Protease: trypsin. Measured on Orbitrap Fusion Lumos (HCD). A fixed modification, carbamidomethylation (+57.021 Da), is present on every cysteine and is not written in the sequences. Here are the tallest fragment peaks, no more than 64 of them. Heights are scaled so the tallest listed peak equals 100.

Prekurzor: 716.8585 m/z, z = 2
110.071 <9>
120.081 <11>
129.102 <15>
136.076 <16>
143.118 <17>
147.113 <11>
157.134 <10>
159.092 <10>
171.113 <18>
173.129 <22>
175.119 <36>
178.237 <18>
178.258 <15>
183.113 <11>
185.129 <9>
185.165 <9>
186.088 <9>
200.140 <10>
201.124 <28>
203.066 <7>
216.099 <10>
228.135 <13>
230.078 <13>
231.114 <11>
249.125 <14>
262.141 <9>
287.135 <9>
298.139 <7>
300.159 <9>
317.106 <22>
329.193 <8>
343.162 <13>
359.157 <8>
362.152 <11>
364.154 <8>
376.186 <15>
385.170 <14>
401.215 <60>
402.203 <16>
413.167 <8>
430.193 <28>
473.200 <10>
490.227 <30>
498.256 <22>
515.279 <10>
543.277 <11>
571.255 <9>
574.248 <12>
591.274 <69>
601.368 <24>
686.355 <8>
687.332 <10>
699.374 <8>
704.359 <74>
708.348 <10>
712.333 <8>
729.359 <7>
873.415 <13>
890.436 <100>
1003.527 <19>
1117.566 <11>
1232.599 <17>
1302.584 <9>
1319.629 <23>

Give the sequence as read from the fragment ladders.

Precursor neutral mass is 1431.702 Da (m/z 716.8585, charge state 2+).

y series, C-terminal end first, starting from the mass of water plus a proton (19.018):
y1 147.113: +128.095 = K
y2 262.141: +115.028 = D
y3 376.186: +114.045 = N
y4 490.227: +114.041 = N
y5 591.274: +101.047 = T
y6 704.359: +113.085 = L/I
y7 890.436: +186.077 = W
y8 1003.527: +113.091 = L/I
y9 1117.566: +114.039 = N
y10 1232.599: +115.033 = D
y11 1319.629: +87.030 = S
Difference between MH+ and the last y ion: 113.08 = L/I

Beginning at a proton (1.007), read the b ions from the N-terminus:
b2 201.124: +200.117 = possibly L/I + S, or T + V
b4 430.193: +229.069 = possibly D + N
b5 543.277: +113.084 = L/I
b6 729.359: +186.082 = W

Peptide matched to the spectrum: ISDNLWLTNNDK, computed mass 1431.699 Da. The steps do not tell L from I, so the letters chosen there are not shown by the ladders.

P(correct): 99%
What each peak is:
- 129.102: y1-H2O
- 147.113: y1
- 159.092: imm. W
- 173.129: a2
- 183.113: b2-H2O
- 200.140: internal NL-CO
- 201.124: b2
- 203.066: internal SD
- 216.099: internal TN
- 228.135: internal NL
- 230.078: internal DN
- 262.141: y2
- 298.139: b3-H2O
- 343.162: internal DNL
- 359.157: y3-NH3
- 376.186: y3
- 402.203: a4
- 413.167: b4-NH3
- 430.193: b4
- 473.200: y4-NH3
- 490.227: y4
- 543.277: b5
- 574.248: y5-NH3
- 591.274: y5
- 686.355: y6-H2O
- 687.332: y6-NH3
- 704.359: y6
- 708.348: prec-NH3²⁺
- 712.333: b6-NH3
- 729.359: b6
- 873.415: y7-NH3
- 890.436: y7
- 1003.527: y8
- 1117.566: y9
- 1232.599: y10
- 1319.629: y11